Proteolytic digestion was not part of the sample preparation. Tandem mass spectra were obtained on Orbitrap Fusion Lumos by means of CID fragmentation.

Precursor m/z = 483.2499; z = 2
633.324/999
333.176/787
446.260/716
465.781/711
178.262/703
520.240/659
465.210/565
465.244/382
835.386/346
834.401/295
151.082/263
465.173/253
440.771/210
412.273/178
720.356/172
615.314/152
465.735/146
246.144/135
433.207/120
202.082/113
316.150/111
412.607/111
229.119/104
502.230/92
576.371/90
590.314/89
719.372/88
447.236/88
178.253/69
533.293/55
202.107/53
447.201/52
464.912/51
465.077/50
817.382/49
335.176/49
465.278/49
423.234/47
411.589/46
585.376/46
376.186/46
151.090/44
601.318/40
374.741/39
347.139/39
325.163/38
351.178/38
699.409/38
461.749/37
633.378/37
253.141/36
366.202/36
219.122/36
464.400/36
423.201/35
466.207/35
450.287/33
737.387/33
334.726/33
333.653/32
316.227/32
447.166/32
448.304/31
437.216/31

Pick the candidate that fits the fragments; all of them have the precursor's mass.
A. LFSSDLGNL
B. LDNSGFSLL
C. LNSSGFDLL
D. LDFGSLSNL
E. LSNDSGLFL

D

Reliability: 99%
Fragment ions: 202.082: internal SN, 229.119: b2, 246.144: y2, 316.150: y3-NH3, 333.176: y3, 376.186: b3, 433.207: b4, 446.260: y4, 502.230: b5-H2O, 520.240: b5, 533.293: y5, 590.314: y6, 615.314: b6-H2O, 633.324: b6, 719.372: y7-H2O, 720.356: b7, 737.387: y7, 834.401: b8, 835.386: y8-NH3